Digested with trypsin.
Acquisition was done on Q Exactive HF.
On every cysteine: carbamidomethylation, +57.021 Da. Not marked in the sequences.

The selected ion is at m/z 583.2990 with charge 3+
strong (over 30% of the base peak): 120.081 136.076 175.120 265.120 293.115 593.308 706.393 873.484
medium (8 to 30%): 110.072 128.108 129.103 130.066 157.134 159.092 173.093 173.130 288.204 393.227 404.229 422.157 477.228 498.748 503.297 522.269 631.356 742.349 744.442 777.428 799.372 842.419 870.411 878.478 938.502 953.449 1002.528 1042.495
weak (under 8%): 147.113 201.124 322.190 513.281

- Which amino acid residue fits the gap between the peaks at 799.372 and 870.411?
  Subtraction gives 71.039, which matches the residue mass of alanine (A) (71.037).

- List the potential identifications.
  NRLENDGATALAEAFR
Match confidence: 99%

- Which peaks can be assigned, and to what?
  175.120 [y_1]; 322.190 [y_2]; 393.227 [y_3]; 522.269 [y_4]; 593.308 [y_5]; 706.393 [y_6]; 777.428 [y_7]; 878.478 [y_8]; 513.281 [b_4]; 742.349 [b_6]; 799.372 [b_7]; 870.411 [b_8]; 1042.495 [b_10]; 953.449 [b_9-H2O]; 477.228 [b_9-H2O++]; 842.419 [a_8]; 120.081 [imm F]

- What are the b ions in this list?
  b4, b6, b7, b8 and b10.

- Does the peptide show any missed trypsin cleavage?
  1 (after R2).

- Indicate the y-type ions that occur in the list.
  y1, y2, y3, y4, y5, y6, y7 and y8.

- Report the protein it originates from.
  Ran GTPase-activating protein 1 (RANGAP1, P46060), residues 190 to 205.